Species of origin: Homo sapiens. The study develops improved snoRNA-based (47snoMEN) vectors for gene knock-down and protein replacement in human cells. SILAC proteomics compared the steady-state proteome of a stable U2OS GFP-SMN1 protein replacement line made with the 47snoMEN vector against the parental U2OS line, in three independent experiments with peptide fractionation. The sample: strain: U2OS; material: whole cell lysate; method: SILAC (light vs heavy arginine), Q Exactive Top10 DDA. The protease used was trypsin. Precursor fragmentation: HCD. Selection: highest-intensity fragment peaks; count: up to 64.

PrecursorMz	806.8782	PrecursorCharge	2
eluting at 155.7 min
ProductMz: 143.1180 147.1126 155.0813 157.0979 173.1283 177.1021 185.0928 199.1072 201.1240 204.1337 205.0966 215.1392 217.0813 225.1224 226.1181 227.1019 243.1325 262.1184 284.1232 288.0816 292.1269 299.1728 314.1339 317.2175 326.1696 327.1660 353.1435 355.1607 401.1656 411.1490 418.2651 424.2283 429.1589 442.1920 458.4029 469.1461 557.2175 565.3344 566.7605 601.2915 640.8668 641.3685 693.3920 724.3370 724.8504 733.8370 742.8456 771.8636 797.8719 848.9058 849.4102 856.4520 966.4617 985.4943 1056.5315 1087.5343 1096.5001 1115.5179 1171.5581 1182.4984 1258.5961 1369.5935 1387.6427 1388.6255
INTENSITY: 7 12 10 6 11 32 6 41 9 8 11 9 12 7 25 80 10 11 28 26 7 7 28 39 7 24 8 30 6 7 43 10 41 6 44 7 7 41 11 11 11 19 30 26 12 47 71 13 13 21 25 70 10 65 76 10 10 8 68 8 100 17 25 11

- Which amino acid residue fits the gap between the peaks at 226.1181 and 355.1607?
  The match is glutamate (E): gap 129.0426, residue mass 129.0426.

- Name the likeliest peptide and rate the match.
  AGPESDAQ[Deamidated]YQFTGIK - almost certain

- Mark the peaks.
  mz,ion
1258.5961,y11
227.1019,internal-PE
1056.5315,y9
742.8456,y13 2+
856.4520,y7
1171.5581,y10
985.4943,y8
733.8370,y13-H2O 2+
418.2651,y4
199.1072,internal-PE-CO
429.1589,internal-PESD
565.3344,y5
317.2175,y3
693.3920,y6
355.1607,b4
314.1339,internal-PES
284.1232,internal-GPE
1387.6427,y12
226.1181,b3
327.1660,a4
797.8719,p-H2O 2+
147.1126,y1
217.0813,internal-ES
155.0813,internal-GP
292.1269,internal-YQ
557.2175,b6
442.1920,b5

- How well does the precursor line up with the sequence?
  With a calculated m/z of 806.8781, the error comes to +0.1 ppm.

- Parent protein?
  ATP synthase F(0) complex subunit k, mitochondrial (ATP5MK, Q96IX5), residues 2 to 16.